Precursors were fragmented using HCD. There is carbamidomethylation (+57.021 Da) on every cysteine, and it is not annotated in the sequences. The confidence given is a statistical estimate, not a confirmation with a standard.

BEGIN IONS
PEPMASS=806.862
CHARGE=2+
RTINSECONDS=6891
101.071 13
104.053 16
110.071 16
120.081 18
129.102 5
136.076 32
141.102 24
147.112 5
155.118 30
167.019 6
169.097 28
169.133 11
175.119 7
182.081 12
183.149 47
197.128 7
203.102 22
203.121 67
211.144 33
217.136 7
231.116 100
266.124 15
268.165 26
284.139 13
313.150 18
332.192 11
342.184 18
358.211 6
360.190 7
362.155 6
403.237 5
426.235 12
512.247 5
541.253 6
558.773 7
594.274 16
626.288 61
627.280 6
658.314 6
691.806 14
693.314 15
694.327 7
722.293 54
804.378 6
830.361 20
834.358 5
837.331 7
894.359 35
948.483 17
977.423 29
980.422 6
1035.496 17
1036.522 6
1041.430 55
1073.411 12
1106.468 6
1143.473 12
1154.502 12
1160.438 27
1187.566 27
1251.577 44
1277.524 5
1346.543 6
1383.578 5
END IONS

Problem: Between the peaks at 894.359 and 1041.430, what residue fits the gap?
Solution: Gap of 147.071 observed, consistent with residue mass 147.068 for phenylalanine (F).

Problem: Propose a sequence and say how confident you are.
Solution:
  VMMPLFGDQM[+15.9949]DNAK: firm, 99%

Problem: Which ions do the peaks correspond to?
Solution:
  231.116 b2
  203.121 a2
  626.288 y11(2+)
  1041.430 y9
  1251.577 y11
  894.359 y8
  1187.566 y11-CH4SO
  830.361 y8-CH4SO
  342.184 internal-MPL
  120.081 Imm-F
  104.053 Imm-M
  691.806 y12(2+)
  101.071 Imm-Q
  1154.502 y10
  332.192 y3
  837.331 y7
  658.314 y6-CH4SO
  358.211 internal-PLF
  362.155 b3
  147.112 y1
  129.102 y1-H2O

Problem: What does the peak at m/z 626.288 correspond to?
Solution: The m/z 626.288 peak is y11(2+), meaning the last 11 residues (PLFGDQMDNAK), charge 2+.

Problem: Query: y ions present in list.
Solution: y1, y3, y7, y8, y9, y10, y11 and y12.

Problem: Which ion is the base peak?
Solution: The peak at m/z 231.116 is the ion b2, which here means the first 2 residues (VM), charge 1+.